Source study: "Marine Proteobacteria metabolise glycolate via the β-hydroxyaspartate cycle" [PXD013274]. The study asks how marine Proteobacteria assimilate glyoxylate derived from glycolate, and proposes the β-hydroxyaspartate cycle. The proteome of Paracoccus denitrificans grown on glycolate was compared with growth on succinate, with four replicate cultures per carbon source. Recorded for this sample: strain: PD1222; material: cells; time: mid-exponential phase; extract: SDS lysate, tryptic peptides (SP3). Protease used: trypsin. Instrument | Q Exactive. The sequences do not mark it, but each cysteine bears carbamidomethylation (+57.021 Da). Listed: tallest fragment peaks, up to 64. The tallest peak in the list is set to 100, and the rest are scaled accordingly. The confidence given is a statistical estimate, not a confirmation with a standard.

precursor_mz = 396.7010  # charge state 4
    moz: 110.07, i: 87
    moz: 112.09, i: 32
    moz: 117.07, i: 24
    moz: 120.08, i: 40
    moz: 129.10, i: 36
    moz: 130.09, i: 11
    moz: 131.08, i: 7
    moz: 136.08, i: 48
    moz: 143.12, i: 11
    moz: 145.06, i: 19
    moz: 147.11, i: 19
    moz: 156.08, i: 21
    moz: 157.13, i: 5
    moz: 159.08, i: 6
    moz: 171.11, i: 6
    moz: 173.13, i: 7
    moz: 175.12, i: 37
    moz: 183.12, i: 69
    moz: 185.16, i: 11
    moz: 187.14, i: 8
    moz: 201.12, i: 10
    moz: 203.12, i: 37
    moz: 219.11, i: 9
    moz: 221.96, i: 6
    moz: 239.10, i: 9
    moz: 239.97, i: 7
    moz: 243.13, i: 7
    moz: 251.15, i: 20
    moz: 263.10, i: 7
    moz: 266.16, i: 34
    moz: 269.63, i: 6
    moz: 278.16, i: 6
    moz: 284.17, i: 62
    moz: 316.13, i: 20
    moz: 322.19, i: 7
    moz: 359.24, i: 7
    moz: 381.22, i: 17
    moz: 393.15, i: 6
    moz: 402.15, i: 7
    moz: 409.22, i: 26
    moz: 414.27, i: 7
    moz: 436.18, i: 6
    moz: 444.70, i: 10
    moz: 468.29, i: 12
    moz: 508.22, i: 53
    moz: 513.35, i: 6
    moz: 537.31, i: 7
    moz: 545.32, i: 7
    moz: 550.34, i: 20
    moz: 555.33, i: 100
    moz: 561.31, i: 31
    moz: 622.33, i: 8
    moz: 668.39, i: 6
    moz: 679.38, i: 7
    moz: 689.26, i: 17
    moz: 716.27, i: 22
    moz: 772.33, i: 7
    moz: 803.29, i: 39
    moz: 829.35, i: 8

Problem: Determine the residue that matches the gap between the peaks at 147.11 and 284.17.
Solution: Here the gap is 137.06, a match for histidine (H) with its residue mass of 137.06.

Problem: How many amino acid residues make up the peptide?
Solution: The peptide has 14 residues.

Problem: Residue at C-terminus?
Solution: Lysine, K.

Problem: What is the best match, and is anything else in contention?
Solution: SGDEHYNLISALHK
ID confidence: 99%

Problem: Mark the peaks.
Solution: {"147.11": "y1", "284.17": "y2", "468.29": "y4", "555.33": "y5", "278.16": "y5^2", "145.06": "b2", "689.26": "b6", "803.29": "b7", "402.15": "b7^2", "129.10": "y1-18", "130.09": "y1-17", "266.16": "y2-18", "537.31": "y5-18", "393.15": "b7-18^2", "117.07": "a2", "322.19": "internal-ALH", "409.22": "internal-SALH", "110.07": "immonium H", "136.08": "immonium Y"}

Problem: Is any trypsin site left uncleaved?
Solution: Missed sites: 0.

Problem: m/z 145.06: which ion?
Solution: m/z: 145.06 | Ion: b2 | Description: the first 2 residues (SG), charge 1+

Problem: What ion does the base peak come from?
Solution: The signal at m/z 555.33 is annotated y5: the last 5 residues (SALHK), charge 1+.